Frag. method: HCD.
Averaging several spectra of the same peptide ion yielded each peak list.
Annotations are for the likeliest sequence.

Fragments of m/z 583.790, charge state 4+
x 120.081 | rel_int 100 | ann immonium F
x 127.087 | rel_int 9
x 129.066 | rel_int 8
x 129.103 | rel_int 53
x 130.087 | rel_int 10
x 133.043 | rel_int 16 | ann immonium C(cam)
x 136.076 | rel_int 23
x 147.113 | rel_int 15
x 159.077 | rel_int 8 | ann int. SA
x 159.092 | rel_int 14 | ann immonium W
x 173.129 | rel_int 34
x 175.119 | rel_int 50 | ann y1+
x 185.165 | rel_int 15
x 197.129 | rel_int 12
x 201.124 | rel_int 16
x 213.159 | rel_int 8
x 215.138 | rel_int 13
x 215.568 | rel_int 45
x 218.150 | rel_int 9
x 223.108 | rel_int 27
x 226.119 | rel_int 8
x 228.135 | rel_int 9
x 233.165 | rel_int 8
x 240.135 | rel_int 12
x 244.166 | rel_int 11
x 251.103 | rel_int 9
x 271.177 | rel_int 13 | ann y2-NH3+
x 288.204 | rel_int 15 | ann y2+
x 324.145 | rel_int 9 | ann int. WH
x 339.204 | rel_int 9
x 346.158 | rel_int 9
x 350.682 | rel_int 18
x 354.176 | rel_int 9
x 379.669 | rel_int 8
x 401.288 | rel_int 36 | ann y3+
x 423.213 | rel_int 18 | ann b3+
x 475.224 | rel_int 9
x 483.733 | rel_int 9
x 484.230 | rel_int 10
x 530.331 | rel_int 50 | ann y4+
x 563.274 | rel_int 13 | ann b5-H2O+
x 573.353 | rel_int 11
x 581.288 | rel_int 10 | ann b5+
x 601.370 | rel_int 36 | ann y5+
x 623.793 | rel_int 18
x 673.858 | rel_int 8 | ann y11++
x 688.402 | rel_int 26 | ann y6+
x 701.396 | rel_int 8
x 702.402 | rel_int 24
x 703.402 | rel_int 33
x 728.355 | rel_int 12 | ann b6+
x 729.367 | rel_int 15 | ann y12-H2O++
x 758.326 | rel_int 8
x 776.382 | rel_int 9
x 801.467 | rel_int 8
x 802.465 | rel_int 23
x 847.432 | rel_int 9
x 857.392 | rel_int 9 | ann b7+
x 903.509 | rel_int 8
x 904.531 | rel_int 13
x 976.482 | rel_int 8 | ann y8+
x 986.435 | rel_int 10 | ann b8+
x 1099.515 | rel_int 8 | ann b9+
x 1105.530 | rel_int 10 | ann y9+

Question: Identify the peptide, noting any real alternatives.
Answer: VWHSAFEELKEQC[Carbamidomethyl]SAELLR [almost certain, 99%]

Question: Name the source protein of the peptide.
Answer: Iron-sulfur cluster carrier protein (mrp, P0AF08), residues 58 to 76.

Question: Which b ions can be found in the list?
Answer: b3, b5, b6, b7, b8 and b9.

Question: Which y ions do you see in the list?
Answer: y1, y2, y3, y4, y5, y6, y8, y9 and y11.